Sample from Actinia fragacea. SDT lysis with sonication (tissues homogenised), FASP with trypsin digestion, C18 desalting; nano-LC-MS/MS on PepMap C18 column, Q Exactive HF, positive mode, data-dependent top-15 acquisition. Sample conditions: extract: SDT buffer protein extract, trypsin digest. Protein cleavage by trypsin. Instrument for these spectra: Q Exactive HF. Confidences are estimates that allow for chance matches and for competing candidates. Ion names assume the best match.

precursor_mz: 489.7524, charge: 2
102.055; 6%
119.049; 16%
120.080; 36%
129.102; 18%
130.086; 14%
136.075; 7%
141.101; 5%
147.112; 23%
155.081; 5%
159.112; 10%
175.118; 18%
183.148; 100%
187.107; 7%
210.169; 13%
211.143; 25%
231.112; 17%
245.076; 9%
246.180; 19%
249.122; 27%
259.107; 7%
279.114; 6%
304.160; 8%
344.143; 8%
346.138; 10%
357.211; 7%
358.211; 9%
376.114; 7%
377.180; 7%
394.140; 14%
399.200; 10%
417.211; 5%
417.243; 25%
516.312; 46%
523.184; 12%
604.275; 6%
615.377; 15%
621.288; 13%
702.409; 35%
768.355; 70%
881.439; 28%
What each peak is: 183.148 -> a2+, 768.355 -> y6+, 120.080 -> F immonium, 881.439 -> y7+, 211.143 -> b2+, 147.112 -> y1+, 246.180 -> y2+, 129.102 -> y1-H2O+, 394.140 -> FMD internal, 130.086 -> y1-NH3+, 621.288 -> y5+, 523.184 -> FMDE internal, 245.076 -> DE internal, 358.211 -> b3+, 344.143 -> DEV internal, 357.211 -> y3-H2O+, 376.114 -> MDE internal, 604.275 -> b5+, 102.055 -> E immonium, 279.114 -> FM internal
Suggested sequence: PIFMDEVK
Confidence in the match: 0.99
Intensity explained: 59%; Bond coverage: 6 of 7; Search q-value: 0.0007